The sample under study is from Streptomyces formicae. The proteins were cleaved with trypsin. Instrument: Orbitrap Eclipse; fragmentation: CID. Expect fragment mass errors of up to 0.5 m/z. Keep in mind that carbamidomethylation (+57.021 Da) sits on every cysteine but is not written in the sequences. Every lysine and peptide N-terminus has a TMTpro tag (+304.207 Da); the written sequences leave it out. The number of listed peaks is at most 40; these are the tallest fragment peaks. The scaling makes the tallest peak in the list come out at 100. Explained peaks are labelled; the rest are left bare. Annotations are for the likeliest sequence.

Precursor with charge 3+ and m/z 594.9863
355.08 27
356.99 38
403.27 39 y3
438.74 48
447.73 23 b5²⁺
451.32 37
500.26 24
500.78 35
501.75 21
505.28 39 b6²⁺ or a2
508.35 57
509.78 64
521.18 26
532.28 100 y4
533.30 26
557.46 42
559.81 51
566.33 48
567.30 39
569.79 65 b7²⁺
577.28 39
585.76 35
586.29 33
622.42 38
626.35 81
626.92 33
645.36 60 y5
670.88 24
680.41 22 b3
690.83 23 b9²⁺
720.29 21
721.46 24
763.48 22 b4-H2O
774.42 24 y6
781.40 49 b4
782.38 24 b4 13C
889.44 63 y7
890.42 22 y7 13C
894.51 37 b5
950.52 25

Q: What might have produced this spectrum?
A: LDFTLDEIEDLR
Certainty: very strong